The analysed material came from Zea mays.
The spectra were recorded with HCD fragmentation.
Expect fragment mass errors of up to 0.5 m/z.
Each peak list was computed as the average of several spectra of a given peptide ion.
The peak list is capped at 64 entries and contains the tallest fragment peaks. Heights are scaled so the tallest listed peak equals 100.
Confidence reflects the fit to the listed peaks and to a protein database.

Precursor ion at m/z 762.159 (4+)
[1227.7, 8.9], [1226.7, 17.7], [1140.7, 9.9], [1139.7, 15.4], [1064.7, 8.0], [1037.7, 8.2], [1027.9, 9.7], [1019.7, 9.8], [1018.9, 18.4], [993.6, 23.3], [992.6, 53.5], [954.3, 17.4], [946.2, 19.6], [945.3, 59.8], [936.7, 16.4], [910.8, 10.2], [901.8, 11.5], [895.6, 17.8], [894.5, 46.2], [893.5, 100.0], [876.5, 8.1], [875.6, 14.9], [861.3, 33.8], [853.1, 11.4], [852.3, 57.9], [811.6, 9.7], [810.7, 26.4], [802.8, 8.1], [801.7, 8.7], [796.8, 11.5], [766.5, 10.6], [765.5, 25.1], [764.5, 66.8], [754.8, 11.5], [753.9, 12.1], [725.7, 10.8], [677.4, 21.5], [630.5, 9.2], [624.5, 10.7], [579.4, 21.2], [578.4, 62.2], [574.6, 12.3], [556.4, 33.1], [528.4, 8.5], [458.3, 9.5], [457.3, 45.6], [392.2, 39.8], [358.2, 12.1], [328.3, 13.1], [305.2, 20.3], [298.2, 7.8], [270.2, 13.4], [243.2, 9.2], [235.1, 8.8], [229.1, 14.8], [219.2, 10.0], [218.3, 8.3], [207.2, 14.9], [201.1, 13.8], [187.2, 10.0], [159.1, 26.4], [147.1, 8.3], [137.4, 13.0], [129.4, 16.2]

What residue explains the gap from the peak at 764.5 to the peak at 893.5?
Taking the difference yields 129.0, in agreement with glutamate (E), residue mass 129.0.

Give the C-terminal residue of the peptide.
K, that is, lysine.

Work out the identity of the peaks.
147.1 -> y1 +K; 218.3 -> y2 +A; 305.2 -> y3 +S; 392.2 -> y4 +S; 578.4 -> y5 +W; 677.4 -> y6 +V; 764.5 -> y7 +S; 893.5 -> y8 +E; 992.6 -> y9 +V; 1139.7 -> y10 +F; 1226.7 -> y11 +S; 328.3 -> b3 +VDL; 457.3 -> b4 +E; 556.4 -> b5 +V; 725.7 -> b13(2+); 753.9 -> b14(2+) +G; 810.7 -> b15(2+) +L; 861.3 -> b16(2+) +T; 910.8 -> b17(2+) +V; 1027.9 -> b19(2+) +SF; 801.7 -> b15-H2O(2+); 852.3 -> b16-H2O(2+); 901.8 -> b17-H2O(2+); 187.2 -> a2; 528.4 -> a5; 954.3 -> b18(2+) or y18-H2O(2+); 159.1 -> immonium W; 458.3 -> b4 13C; 579.4 -> y5 13C; 765.5 -> y7 13C; 894.5 -> y8 13C; 993.6 -> y9 13C; 1140.7 -> y10 13C; 1227.7 -> y11 13C

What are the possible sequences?
VDLEVKPKPDNTIGLTVSFVESVWSSAK
Assignment confidence: 99%

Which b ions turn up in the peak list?
b3, b4, b5, b13, b14, b15, b16, b17 and b19.

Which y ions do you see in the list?
y1, y2, y3, y4, y5, y6, y7, y8, y9, y10 and y11.

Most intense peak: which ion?
m/z: 893.5 | Ion: y8 | Description: the last 8 residues (ESVWSSAK), charge 1+